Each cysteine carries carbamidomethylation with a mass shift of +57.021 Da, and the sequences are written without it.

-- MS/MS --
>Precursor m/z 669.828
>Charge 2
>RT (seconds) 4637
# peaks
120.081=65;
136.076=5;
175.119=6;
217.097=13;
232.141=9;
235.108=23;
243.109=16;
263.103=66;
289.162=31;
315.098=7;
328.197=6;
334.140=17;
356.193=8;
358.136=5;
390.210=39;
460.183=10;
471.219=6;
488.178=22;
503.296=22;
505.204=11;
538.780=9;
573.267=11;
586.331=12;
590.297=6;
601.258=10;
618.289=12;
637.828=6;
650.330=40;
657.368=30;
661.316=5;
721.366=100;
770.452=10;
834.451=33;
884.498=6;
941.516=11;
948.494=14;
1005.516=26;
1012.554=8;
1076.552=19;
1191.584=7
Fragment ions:
120.08 imm. F
175.12 y1
232.14 y2
235.11 a2
243.11 internal AGN
263.10 b2
289.16 y3
334.14 b3
356.19 internal AGNL
358.14 internal DAGN
390.21 y4
488.18 b5-17
503.30 y5
505.20 b5
538.78 y11^2
586.33 y6-64
590.30 a6
601.26 b6-17
618.29 b6
637.83 prec-64^2
650.33 y6
657.37 y7-64
661.32 prec-17^2
721.37 y7
770.45 y8-64
834.45 y8
884.50 y9-64
941.52 y10-64
948.49 y9
1005.52 y10
1012.55 y11-64
1076.55 y11
1191.58 y12
Assignment: FDAGNLAM[Oxidation]ITGGR (confidence 99%)
Mods: oxidation on M8
Calculated monoisotopic mass: 1337.6398 Da
Intensity explained: 92%
Bonds covered: 12 of 12
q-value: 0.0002
From protein: Small ribosomal subunit protein eS4 (WBGene00272273, A0A2A6B4I6)
Location: 175-187
Species: Pristionchus pacificus
Order not shown by the fragments: none

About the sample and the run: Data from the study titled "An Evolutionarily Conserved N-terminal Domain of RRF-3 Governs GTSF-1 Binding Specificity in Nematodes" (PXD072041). Species in the dataset: Caenorhabditis briggsae and Pristionchus pacificus. Proteins were digested with trypsin. MS instrument: Q Exactive Plus | fragmentation: HCD.